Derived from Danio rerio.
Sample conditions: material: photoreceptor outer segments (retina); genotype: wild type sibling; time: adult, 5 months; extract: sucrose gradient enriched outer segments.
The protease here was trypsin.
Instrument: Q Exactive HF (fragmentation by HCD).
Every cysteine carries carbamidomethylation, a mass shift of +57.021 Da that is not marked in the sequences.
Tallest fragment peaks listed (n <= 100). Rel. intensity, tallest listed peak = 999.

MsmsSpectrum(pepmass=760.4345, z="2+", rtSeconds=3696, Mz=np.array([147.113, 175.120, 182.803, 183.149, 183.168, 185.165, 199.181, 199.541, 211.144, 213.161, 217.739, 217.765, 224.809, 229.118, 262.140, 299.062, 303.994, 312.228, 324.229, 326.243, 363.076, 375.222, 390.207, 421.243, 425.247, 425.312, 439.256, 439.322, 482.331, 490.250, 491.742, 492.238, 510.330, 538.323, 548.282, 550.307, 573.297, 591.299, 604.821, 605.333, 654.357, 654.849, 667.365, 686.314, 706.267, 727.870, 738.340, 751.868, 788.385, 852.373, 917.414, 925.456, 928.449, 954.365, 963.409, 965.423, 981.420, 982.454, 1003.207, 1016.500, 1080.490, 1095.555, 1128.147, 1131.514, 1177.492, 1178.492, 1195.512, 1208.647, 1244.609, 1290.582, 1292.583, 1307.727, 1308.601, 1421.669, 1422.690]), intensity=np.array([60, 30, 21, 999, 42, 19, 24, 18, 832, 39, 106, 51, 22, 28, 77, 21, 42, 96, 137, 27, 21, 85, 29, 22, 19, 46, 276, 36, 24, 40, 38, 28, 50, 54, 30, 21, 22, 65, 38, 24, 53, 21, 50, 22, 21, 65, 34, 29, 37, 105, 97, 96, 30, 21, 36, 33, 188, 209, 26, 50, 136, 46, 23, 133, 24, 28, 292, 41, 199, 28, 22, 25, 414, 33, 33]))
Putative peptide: LVVLIGPHVSDQSR
Match probability: 0.90
PTMs: none | Chemical formula: C67H114N20O20 | Monoisotopic mass: 1518.8518 Da | Error: +1.7 ppm | Matched intensity: 13% | Cleavages seen: 7 of 13 | From protein: glycogenin glucosyltransferase (gyg1b, Q6IQP1) | Protein's organism: Danio rerio | Observed mass: 1518.854 Da | Residues whose order the peaks leave open: L1-V2, P7-D11, Q12-S13
Assignments: 175.12 y1 | 390.21 y3 | 925.46 y8 | 982.45 y9 | 491.74 y9 2+ | 1095.56 y10 | 548.28 y10 2+ | 1208.65 y11 | 604.82 y11 2+ | 1307.73 y12 | 654.36 y12 2+ | 213.16 b2 | 312.23 b3 | 425.31 b4 | 185.17 a2
Looks chimeric with: PIIDVENM[Oxidation]TDLDK (2+, m/z 759.87): 147.11 y1 | 211.14 b2 | 262.14 y2 | 324.23 b3 | 375.22 y3 | 439.26 b4 | 490.25 y4 | 538.32 b5 | 591.30 y5 | 667.37 b6 | 738.34 y6 | 852.37 y7 | 928.45 b8 | 981.42 y8 | 1080.49 y9 | 1195.51 y10 | 1308.60 y11